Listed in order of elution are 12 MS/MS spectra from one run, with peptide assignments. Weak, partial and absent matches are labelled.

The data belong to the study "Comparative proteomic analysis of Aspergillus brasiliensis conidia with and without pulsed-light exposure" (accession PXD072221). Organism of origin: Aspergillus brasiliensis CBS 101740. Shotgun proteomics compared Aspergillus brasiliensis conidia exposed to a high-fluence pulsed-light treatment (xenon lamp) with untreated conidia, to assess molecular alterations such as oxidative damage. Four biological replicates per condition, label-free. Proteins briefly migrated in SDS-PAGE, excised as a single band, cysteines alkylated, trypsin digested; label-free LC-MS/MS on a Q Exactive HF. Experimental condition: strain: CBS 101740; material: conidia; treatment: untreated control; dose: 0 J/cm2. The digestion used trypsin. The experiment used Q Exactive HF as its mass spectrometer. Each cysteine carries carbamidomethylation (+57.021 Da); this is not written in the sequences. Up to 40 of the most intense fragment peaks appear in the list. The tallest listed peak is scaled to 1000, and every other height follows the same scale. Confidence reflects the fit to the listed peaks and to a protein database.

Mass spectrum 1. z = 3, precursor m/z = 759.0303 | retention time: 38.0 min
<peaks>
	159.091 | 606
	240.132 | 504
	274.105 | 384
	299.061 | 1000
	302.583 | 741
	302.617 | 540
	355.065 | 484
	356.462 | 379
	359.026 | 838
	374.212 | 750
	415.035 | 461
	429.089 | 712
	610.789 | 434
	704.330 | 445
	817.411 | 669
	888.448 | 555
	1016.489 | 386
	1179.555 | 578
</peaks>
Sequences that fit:
- QKGVDDQHWYQALQSDQRA at M+2, probability 0.90
Elemental formula: C97H145N31O33
Bonds covered: 4 of 18
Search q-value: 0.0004
Order not shown by the fragments: Q1-Q11, Q14-D16, Q17-A19
Peaks accounted for: immonium W at 159.091, b2-NH3 at 240.132, y3 at 374.212, y6 at 704.330, y7 at 817.411, y8 at 888.448

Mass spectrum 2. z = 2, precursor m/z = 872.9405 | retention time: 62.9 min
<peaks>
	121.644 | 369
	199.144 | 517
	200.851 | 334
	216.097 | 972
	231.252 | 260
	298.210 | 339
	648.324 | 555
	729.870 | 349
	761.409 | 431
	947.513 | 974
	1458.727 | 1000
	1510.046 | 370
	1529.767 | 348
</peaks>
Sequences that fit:
- SQAPADDLSVLSSEVAR, probability 0.90
Elemental formula: C72H121N21O29
Bonds covered: 5 of 16
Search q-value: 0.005
Cleavage: one end was not made by the enzyme
Order not shown by the fragments: S1-Q2, P4-L8, S9-V10, S12-R17
Peaks accounted for: b2 at 216.097, y6 at 648.324, y14²⁺ at 729.870, y7 at 761.409, y9 at 947.513, y14 at 1458.727, y15 at 1529.767

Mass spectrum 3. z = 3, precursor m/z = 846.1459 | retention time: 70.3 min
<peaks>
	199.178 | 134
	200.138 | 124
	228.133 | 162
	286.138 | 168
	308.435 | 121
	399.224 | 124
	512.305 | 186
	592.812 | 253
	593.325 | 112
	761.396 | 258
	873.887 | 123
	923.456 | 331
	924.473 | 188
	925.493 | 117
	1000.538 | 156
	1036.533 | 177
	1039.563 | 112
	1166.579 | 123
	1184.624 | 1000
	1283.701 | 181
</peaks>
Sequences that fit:
- PSTILLQNATVLVPSGDDVTPLRK at M+2, probability 0.90
Elemental formula: C112H192N30O36
Bonds covered: 7 of 23
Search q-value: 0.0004
Order not shown by the fragments: P1-T3, L6-T10, V11-L12, P14-S15, G16-K24
Peaks accounted for: y3-NH3²⁺ at 200.138, b3 at 286.138, b4 at 399.224, b5 at 512.305, y11²⁺ at 592.812, y8-H2O at 925.493, y9 at 1000.538, b10 at 1039.563, y11 at 1184.624, y12 at 1283.701

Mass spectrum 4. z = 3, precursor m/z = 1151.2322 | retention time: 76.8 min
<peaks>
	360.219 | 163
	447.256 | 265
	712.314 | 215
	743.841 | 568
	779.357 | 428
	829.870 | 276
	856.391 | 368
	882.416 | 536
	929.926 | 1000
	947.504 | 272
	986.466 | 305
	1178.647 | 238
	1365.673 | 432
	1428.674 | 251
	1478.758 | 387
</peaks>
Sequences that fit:
- RGETHMAVSM[Oxidation]LQEATAEILSTETSATQLSAAAK at M+2, probability 0.85
Elemental formula: C142H241N41O54S2
Bonds covered: 11 of 32
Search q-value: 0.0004
Order not shown by the fragments: R1-M6, A7-V8, S9-E13, A16-E17, S20-T23, S24-L28, A30-K33
Peaks accounted for: y4 at 360.219, y5 at 447.256, b6 at 712.314, b13²⁺ at 743.841, b14²⁺ at 779.357, b15²⁺ at 829.870, b16-H2O²⁺ at 856.391, b8 at 882.416, b17²⁺ at 929.926, y10 at 947.504, b18²⁺ at 986.466, y14 at 1365.673, y15 at 1478.758

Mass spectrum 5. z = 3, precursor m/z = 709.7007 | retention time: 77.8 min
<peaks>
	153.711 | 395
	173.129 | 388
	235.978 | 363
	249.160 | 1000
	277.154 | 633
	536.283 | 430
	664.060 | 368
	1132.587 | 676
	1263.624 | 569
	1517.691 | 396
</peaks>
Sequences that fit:
- IYISGDTLMFDDLKEIPR at M+1, probability 0.60
Peaks accounted for: a2 at 249.160, b2 at 277.154, y9 at 1132.587, y10 at 1263.624

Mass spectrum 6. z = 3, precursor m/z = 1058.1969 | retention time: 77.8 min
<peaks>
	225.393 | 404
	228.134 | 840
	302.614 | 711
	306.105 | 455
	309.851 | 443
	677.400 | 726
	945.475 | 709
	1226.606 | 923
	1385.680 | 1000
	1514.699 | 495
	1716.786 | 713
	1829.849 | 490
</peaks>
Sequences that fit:
- VQYTEVPIAAGNVISDEPGFYEDGKFGIR at M+1, probability 0.90
Elemental formula: C144H215N35O46
Bonds covered: 7 of 28
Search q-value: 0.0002
Order not shown by the fragments: V1-Q2, Y3-V6, P7-V13, S15-D16, P18-D23, G24-R29
Peaks accounted for: b2 at 228.134, y6 at 677.400, y23²⁺ at 1226.606, y12 at 1385.680, y13 at 1514.699, y15 at 1716.786, y16 at 1829.849

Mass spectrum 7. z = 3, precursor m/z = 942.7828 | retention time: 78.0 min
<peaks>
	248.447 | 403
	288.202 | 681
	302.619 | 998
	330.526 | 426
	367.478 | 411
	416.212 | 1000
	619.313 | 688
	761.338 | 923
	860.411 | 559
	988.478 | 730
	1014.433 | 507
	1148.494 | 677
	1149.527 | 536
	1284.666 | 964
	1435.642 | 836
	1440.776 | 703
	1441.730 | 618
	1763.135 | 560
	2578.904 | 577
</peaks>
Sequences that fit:
- LGYGLDPTSSGTLQSSLCQVQDDDLR at M+1, probability 0.90
Elemental formula: C117H189N33O46S
Bonds covered: 8 of 25
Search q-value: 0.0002
Order not shown by the fragments: L1-D6, P7-T12, L13-Q14, S15-L17, Q21-D24, L25-R26
Peaks accounted for: y2 at 288.202, int. LQSS at 416.212, b6 at 619.313, y6 at 761.338, y7 at 860.411, y8 at 988.478, y9 at 1148.494, b12 at 1149.527, y12 at 1435.642

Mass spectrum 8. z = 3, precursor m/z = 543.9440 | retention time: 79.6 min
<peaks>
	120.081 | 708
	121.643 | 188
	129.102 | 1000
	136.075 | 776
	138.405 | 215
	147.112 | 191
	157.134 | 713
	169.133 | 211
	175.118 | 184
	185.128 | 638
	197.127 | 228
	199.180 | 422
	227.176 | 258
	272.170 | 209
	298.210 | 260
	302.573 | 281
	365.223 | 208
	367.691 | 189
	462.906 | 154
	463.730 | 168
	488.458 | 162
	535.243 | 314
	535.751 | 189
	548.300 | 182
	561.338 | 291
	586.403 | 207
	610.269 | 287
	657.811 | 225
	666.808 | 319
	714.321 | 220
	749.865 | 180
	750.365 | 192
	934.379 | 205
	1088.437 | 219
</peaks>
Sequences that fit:
- IAIIIGDGYDPVAFK, carrying a calcium ion in place of two protons (+37.947 Da) at an undetermined site, probability 0.90
Peaks accounted for: immonium F at 120.081, y1-H2O at 129.102, immonium Y at 136.075, y1 at 147.112, a2 at 157.134, int. PV-CO at 169.133, b2 at 185.128, int. PV at 197.127, int. II-CO at 199.180, int. II at 227.176, b3 at 298.210, y3 at 365.223, y5 at 561.338, y11²⁺ at 610.269, y12-H2O²⁺ at 657.811, y12²⁺ at 666.808, y6 at 714.321, y14-H2O²⁺ at 749.865, y14-NH3²⁺ at 750.365, y10-H2O at 1088.437

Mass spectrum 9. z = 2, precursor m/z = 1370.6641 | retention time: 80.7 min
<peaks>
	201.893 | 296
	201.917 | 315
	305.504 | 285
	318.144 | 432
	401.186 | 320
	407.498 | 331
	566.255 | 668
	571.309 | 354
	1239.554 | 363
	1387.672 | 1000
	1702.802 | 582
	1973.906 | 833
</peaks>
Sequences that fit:
- GPYTFSIGDVSDLGTYQSGGIYSQVK at M+1, probability 0.60
Peaks accounted for: b3 at 318.144, b4-H2O at 401.186, b5 at 566.255, b12 at 1239.554, y13 at 1387.672, y16 at 1702.802, y19 at 1973.906

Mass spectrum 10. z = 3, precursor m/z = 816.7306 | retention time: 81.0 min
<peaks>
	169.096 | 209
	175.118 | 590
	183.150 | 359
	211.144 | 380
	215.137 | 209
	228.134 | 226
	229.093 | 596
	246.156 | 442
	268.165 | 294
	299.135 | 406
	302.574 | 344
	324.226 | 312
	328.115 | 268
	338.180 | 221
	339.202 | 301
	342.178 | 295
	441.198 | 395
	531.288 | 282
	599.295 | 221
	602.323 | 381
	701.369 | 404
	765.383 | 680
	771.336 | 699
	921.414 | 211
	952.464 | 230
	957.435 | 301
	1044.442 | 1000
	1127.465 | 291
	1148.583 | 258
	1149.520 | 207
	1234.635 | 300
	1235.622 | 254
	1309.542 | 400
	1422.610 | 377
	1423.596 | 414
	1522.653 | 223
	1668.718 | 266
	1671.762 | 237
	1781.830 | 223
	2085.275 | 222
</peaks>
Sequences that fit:
- VAPAVPEIYEEEENIYAAVDAR, probability 0.90
Elemental formula: C109H166N26O38
Bonds covered: 9 of 21
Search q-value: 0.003
Order not shown by the fragments: V1-P3, V5-P6, E7-I8, Y9-I15, A18-D20
Peaks accounted for: y1 at 175.118, y2 at 246.156, b3 at 268.165, b4 at 339.202, y5 at 531.288, y6 at 602.323, y7 at 765.383, y16²⁺ at 957.435, y14 at 1671.762

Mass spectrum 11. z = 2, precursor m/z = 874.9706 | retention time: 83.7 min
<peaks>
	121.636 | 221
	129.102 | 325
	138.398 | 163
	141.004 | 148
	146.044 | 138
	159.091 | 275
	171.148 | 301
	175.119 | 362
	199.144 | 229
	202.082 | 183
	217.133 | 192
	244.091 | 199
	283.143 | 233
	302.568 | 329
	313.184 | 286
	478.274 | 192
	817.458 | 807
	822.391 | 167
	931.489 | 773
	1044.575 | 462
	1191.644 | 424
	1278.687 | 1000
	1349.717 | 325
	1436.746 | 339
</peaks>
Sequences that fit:
- VVNSASFLNPLELW[Trp->Kynurenin]R, probability 0.85
Elemental formula: C80H125N21O23
Bonds covered: 10 of 14
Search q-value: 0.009
Order not shown by the fragments: P10-E12, L13-W14
Peaks accounted for: immonium W at 159.091, a2 at 171.148, y1 at 175.119, b2 at 199.144, int. NS at 202.082, b3 at 313.184, y3 at 478.274, y6 at 817.458, y7 at 931.489, y8 at 1044.575, y9 at 1191.644, y10 at 1278.687, y11 at 1349.717, y12 at 1436.746

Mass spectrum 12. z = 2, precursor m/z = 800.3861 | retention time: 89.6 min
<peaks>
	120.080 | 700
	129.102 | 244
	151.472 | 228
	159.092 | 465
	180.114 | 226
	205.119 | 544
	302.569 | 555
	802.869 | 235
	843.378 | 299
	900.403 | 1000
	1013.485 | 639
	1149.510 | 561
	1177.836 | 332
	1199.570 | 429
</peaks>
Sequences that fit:
- EASLWLGPTGDVFSV + a sodium ion in place of a proton (+21.982 Da) (site open), probability 0.40
Peaks accounted for: immonium F at 120.080, immonium W at 159.092, y2 at 205.119, y8 at 843.378, y9 at 900.403, y10 at 1013.485, b11 at 1149.510, y11 at 1199.570